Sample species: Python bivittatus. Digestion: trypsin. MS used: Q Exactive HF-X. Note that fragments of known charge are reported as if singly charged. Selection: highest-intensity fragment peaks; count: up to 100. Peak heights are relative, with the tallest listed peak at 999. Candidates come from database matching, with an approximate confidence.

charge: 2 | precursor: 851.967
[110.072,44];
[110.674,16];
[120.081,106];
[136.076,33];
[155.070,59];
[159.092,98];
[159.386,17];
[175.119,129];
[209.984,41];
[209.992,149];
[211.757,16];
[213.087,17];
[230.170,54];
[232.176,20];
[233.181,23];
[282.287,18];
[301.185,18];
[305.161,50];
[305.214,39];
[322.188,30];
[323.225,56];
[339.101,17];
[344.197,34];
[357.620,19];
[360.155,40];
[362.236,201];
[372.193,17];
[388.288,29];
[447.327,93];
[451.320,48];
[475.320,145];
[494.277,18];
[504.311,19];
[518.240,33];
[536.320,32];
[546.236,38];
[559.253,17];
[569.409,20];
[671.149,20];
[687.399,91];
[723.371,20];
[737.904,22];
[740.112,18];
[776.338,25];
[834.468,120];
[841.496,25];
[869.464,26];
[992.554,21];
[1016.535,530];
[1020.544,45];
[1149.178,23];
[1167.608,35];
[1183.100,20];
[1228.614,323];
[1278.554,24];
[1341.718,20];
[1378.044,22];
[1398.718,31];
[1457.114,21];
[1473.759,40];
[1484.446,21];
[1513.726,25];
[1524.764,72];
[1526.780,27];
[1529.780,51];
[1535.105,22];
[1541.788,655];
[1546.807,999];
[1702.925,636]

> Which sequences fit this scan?
[+304.2071]-GIPDFWFTIFR
Confidence: 99%
Next best: n/a

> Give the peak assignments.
{"120.081": "F immonium", "159.092": "W immonium", "175.119": "y1", "305.161": "y2-NH3", "305.214": "intact tag", "322.188": "y2", "360.155": "internal-PDF", "362.236": "b1", "447.327": "a2", "475.320": "b2", "536.320": "y4", "546.236": "internal-PDFW", "687.399": "b4", "834.468": "b5", "869.464": "y6", "992.554": "a6", "1016.535": "y7", "1020.544": "b6", "1167.608": "b7", "1228.614": "y9", "1702.925": "prec"}

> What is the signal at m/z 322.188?
Ion y2 is the peak at m/z 322.188: the last 2 residues (FR), charge 1+.